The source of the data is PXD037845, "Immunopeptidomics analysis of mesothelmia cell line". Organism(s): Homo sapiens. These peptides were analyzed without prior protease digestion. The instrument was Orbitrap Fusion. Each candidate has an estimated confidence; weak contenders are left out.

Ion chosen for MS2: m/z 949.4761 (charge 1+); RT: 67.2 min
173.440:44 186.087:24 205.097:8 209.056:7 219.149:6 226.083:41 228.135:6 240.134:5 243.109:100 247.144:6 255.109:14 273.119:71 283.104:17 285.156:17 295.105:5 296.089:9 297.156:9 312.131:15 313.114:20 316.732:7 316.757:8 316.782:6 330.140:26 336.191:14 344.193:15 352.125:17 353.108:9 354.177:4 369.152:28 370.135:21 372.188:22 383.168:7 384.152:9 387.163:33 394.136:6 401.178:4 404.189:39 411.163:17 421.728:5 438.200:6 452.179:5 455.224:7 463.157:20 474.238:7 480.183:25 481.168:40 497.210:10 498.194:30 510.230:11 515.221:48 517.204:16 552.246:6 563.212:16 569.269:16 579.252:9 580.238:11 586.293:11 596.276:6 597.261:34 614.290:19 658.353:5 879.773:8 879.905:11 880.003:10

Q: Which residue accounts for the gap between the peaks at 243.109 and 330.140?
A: They sit 87.031 apart, and that matches serine (S) (residue mass 87.032).

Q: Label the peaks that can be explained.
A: {"336.191": "y3", "243.109": "b2", "330.140": "b3", "387.163": "b4", "515.221": "b5", "614.290": "b6", "369.152": "b4-H2O", "370.135": "b4-NH3", "497.210": "b5-H2O", "498.194": "b5-NH3", "596.276": "b6-H2O", "597.261": "b6-NH3", "586.293": "a6", "255.109": "internal-QSG-H2O", "273.119": "internal-QSG", "285.156": "internal-GQV", "372.188": "internal-SGQV", "401.178": "internal-QSGQ"}

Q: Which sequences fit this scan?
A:
#1 NQSGQVFGL - high, 99%